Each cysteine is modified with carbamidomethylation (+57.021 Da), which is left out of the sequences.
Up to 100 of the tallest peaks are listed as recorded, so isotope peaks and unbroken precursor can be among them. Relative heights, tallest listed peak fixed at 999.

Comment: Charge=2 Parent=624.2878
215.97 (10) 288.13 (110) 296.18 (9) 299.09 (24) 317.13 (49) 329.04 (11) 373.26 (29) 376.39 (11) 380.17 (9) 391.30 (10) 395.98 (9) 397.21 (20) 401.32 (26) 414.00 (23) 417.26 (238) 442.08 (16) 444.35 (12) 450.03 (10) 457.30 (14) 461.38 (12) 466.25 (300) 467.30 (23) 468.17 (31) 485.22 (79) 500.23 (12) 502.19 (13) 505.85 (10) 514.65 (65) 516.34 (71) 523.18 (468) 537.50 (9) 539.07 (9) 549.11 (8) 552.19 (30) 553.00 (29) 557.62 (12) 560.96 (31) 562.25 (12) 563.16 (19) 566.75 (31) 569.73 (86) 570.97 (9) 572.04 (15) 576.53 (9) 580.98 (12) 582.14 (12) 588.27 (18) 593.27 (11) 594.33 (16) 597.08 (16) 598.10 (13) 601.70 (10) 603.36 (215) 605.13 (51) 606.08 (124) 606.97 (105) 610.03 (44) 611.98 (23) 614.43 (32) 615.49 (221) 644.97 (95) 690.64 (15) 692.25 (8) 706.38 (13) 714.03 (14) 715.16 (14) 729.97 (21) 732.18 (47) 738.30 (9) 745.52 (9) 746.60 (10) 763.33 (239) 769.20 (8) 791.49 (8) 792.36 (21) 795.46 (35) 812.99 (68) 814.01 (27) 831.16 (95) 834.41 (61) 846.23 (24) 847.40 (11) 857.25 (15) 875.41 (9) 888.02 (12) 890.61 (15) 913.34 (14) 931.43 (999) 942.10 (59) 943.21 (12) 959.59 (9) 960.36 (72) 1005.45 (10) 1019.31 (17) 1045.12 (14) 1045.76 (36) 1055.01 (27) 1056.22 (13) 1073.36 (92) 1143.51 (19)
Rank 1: DSNPACSVELR (99%)
Calculated mass: 1246.5612 Da
Mass error: -0.1 ppm
Explained intensity: 66%
Bonds covered: 10 of 10
Protein match: Os02g0282100 protein (Os02g0282100, B9F510)
Organism: Oryza sativa
Neutral mass: 1246.561 Da
Order not fixed by the main ion series: none
What each peak is:
ion	m/z
y2	288.13
b3-H2O	299.09
b3	317.13
b4	414.00
y3	417.26
y8^2	466.25
b5-NH3	468.17
b5	485.22
y4	516.34
y9^2	523.18
y10^2	566.75
y5	603.36
p-H2O^2	615.49
b7	732.18
y6	763.33
b8	831.16
y7	834.41
y8	931.43
b9	960.36
b10	1073.36

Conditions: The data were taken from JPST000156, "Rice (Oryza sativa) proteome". Sample from Oryza sativa. Recorded for this sample: material: undifferentiated cultured cells; extract: tryptic digest; fraction: SCX fraction 1. Peptides were generated by digestion with trypsin. Measurements were performed with LTQ Orbitrap as the instrument. Expect fragment mass errors of up to 0.5 m/z.